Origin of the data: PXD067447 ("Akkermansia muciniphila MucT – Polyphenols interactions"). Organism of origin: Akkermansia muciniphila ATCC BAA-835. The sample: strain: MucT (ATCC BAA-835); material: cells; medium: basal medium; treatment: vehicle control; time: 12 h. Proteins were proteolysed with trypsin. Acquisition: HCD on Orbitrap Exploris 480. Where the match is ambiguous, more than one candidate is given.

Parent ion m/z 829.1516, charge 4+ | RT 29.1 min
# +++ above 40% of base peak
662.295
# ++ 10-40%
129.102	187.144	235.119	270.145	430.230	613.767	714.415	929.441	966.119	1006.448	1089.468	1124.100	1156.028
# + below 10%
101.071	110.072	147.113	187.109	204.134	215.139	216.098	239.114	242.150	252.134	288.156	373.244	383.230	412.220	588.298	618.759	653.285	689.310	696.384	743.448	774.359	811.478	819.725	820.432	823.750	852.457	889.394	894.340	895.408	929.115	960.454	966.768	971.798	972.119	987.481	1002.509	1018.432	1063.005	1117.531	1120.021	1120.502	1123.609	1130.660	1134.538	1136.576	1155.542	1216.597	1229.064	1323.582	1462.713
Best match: VSTIQTNLFANISQEKTDPHAEDADSAPEGK
Match confidence: 99%
PTMs: none
Formula: C140H221N39O54
Monoisotopic mass: 3312.5746 Da
Precursor mass error: +0.8 ppm
Explained intensity: 66%
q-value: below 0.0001
Source protein: Release factor glutamine methyltransferase (prmC, B2ULA0)
Position in protein: 165-195
Order taken from the database: V1-S2, N7-L8, S13-D18, A24-D25, S26-A27, P28-E29
Assigned peaks: imm(Q) at 101.071 | imm(H) at 110.072 | y1-H2O at 129.102 | y1 at 147.113 | b2 at 187.109 | internal-TI-CO at 187.144 | y2 at 204.134 | internal-TI at 215.139 | internal-TN at 216.098 | internal-PH at 235.119 | internal-IQ at 242.150 | b3-H2O at 270.145 | b3 at 288.156 | b4-H2O at 383.230 | y4-H2O at 412.220 | y4 at 430.230 | y6 at 588.298 | y12++ at 613.767 | y13-H2O++ at 653.285 | y13++ at 662.295 | y8 at 774.359 | y23+++ at 819.725 | y9 at 889.394 | y25+++ at 895.408 | y26+++ at 929.115 | y26+++ isotope at 929.441 | y27+++ at 971.798 | b18-NH3++ at 987.481 | y19++ at 1006.448 | y10 at 1018.432 | y20++ at 1063.005 | y11 at 1089.468 | y21++ at 1120.021 | y22++ at 1155.542 | y23++ at 1229.064 | y13 at 1323.582